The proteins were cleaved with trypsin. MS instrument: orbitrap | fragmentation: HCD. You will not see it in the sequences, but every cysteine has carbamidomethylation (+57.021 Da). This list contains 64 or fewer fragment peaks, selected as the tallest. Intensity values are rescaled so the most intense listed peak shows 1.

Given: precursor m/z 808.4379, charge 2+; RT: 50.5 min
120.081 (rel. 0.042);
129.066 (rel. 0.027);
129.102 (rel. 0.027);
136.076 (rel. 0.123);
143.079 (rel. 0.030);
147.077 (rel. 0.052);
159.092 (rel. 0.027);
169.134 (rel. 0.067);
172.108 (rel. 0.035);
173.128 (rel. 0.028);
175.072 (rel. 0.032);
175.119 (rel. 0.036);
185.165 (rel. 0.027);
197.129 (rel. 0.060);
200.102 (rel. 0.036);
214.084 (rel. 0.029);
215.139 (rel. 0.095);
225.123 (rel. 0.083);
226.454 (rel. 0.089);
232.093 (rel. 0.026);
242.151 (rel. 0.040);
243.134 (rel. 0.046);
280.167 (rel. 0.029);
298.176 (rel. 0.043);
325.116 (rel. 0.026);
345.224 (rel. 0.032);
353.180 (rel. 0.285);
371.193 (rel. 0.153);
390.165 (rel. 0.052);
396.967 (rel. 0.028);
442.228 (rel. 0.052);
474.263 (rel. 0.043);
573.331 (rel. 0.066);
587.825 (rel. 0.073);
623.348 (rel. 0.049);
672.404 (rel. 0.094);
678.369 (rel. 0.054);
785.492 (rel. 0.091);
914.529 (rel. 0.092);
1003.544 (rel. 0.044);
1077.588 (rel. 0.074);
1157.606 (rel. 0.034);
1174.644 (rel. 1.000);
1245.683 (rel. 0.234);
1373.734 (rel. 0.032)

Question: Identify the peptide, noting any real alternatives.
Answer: ELQAPYELVVEVAR
Est. probability: 99%

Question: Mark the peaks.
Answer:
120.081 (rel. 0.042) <none>;
129.066 (rel. 0.027) <none>;
129.102 (rel. 0.027) <none>;
136.076 (rel. 0.123) <imm(Y)>;
143.079 (rel. 0.030) <none>;
147.077 (rel. 0.052) <none>;
159.092 (rel. 0.027) <none>;
169.134 (rel. 0.067) <none>;
172.108 (rel. 0.035) <QA-CO internal>;
173.128 (rel. 0.028) <none>;
175.072 (rel. 0.032) <none>;
175.119 (rel. 0.036) <y(1)>;
185.165 (rel. 0.027) <none>;
197.129 (rel. 0.060) <none>;
200.102 (rel. 0.036) <QA internal>;
214.084 (rel. 0.029) <none>;
215.139 (rel. 0.095) <a(2)>;
225.123 (rel. 0.083) <b(2)-H2O>;
226.454 (rel. 0.089) <none>;
232.093 (rel. 0.026) <none>;
242.151 (rel. 0.040) <LQ internal>;
243.134 (rel. 0.046) <b(2)>;
280.167 (rel. 0.029) <none>;
298.176 (rel. 0.043) <none>;
325.116 (rel. 0.026) <none>;
345.224 (rel. 0.032) <y(3)>;
353.180 (rel. 0.285) <b(3)-H2O>;
371.193 (rel. 0.153) <b(3)>;
390.165 (rel. 0.052) <PYE internal>;
396.967 (rel. 0.028) <none>;
442.228 (rel. 0.052) <b(4)>;
474.263 (rel. 0.043) <y(4)>;
573.331 (rel. 0.066) <y(5)>;
587.825 (rel. 0.073) <y(10)++>;
623.348 (rel. 0.049) <y(11)++>;
672.404 (rel. 0.094) <y(6)>;
678.369 (rel. 0.054) <y(12)-H2O++>;
785.492 (rel. 0.091) <y(7)>;
914.529 (rel. 0.092) <y(8)>;
1003.544 (rel. 0.044) <none>;
1077.588 (rel. 0.074) <y(9)>;
1157.606 (rel. 0.034) <y(10)-NH3>;
1174.644 (rel. 1.000) <y(10)>;
1245.683 (rel. 0.234) <y(11)>;
1373.734 (rel. 0.032) <y(12)>

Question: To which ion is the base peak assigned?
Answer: That peak, m/z 1174.644, is y(10): the last 10 residues (PYELVVEVAR), charge 1+.

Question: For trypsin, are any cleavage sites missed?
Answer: It has none.

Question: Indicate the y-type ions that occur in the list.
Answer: y1, y3, y4, y5, y6, y7, y8, y9, y10, y11 and y12.